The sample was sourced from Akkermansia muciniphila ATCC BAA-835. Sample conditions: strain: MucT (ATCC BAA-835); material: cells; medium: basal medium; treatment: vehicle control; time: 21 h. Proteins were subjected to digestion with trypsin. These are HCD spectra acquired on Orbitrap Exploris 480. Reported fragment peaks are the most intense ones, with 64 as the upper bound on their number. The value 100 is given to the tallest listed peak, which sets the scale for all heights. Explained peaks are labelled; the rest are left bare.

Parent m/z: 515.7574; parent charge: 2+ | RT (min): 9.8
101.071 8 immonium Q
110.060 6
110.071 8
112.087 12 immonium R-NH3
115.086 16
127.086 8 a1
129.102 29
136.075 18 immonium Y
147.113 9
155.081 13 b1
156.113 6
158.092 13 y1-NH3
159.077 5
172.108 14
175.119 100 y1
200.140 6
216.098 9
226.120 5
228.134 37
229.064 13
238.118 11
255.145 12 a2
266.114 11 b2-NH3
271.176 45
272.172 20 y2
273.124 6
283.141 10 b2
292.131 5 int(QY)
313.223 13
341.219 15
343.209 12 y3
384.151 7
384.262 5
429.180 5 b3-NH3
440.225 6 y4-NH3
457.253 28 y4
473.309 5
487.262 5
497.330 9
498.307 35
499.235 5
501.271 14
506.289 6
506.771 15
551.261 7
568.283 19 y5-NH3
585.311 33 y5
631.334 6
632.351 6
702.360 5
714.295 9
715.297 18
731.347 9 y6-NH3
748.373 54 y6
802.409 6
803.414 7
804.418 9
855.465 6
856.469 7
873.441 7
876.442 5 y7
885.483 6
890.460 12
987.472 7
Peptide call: (+26)-QQYQNAPR, probability 90%
Modified residues: an acetaldehyde adduct on the N-terminus; Error: +1.0 ppm; Matched intensity: 46%; Cleavages seen: 7 of 7; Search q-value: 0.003